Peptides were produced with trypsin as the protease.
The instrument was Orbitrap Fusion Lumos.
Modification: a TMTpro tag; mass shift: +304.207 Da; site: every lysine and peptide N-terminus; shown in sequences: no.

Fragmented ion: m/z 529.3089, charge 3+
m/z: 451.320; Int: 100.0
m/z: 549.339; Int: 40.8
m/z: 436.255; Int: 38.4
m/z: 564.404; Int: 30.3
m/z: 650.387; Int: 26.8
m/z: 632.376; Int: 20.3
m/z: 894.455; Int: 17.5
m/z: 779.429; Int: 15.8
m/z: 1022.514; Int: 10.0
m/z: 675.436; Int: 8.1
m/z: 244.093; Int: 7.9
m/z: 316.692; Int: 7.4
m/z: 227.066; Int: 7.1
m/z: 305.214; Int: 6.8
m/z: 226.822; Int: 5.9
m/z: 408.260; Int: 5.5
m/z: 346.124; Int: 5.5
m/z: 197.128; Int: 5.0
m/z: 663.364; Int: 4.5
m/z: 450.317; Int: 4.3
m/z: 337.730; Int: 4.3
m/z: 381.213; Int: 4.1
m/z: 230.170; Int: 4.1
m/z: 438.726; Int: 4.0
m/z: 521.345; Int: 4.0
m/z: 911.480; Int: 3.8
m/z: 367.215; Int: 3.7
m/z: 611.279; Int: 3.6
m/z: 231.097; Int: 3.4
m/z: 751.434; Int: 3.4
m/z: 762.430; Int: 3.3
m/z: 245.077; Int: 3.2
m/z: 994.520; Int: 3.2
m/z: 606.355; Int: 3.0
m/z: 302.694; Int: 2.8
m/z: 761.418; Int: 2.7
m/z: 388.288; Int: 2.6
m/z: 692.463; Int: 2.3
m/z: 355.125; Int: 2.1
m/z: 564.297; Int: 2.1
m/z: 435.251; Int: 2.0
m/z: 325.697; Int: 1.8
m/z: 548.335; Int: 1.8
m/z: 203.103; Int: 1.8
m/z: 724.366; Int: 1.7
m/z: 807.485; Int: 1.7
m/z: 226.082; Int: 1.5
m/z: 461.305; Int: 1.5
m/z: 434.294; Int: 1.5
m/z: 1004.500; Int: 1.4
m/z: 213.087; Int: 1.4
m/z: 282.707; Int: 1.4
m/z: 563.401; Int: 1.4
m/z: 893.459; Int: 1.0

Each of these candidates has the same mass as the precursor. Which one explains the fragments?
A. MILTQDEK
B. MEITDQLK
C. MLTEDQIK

Answer: C
Series b and y, matched ions: 3 for A, 9 for B and 11 for C.

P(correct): 0.99
Peak annotations: 203.103: internal-TE-CO, 213.087: internal-TE-H2O, 227.066: internal-ED-H2O, 231.097: internal-TE, 244.093: internal-DQ, 245.077: internal-ED, 282.707: y2 2+, 305.214: cleaved tag, 346.124: internal-TED, 408.260: a1, 434.294: y1-NH3, 436.255: b1, 451.320: y1, 521.345: a2, 549.339: b2, 564.404: y2, 632.376: b3-H2O, 650.387: b3, 675.436: y3-NH3, 692.463: y3, 751.434: a4, 761.418: b4-H2O, 779.429: b4, 807.485: y4, 894.455: b5, 994.520: a6, 1004.500: b6-H2O, 1022.514: b6